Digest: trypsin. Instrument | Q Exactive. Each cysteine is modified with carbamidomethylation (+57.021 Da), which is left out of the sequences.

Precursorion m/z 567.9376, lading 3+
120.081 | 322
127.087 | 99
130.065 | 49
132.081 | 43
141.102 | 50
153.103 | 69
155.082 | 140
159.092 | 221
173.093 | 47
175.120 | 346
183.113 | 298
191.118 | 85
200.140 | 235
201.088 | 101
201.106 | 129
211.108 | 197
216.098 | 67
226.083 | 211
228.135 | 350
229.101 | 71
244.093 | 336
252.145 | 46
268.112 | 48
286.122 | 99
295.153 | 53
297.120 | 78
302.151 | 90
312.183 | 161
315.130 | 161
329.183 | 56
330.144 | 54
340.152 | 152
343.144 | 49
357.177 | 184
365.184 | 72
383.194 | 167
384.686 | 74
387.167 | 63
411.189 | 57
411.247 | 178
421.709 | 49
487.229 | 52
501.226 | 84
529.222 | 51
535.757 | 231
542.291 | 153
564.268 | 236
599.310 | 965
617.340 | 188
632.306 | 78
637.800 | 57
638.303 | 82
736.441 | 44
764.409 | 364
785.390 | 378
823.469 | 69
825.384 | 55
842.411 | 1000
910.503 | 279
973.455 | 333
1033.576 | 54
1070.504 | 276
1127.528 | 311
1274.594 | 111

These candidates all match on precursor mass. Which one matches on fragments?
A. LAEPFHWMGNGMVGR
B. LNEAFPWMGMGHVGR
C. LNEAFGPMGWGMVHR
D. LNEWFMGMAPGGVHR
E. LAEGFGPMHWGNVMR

Select C (LNEAFGPMGWGMVHR). The number of matched b and y ions is 2 for A, 7 for B, 19 for C, 5 for D and 3 for E.

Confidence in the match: 99%
Labelled peaks:
y1	175.120
y2	312.183
y3	411.247
y4	542.291
y5	599.310
y6	785.390
y7	842.411
y7++	421.709
y8	973.455
y8++	487.229
y9	1070.504
y9++	535.757
y10	1127.528
y10++	564.268
y11	1274.594
y11++	637.800
b2	228.135
b3	357.177
b6	632.306
y2-NH3	295.153
y6-NH3++	384.686
y7-NH3	825.384
b2-NH3	211.108
b3-NH3	340.152
b4-NH3	411.189
a2	200.140
a3	329.183
GP-CO internal	127.087
GP internal	155.082
EA-CO internal	173.093
EA internal	201.088
PM-CO internal	201.106
NE-CO internal	216.098
NE-H2O internal	226.083
PM internal	229.101
NE internal	244.093
GPM internal	286.122
NEA-H2O internal	297.120
FGP internal	302.151
NEA internal	315.130
GPMG internal	343.144
PMGWG internal	529.222
immonium F	120.081
immonium W	159.092
y11++ 13C	638.303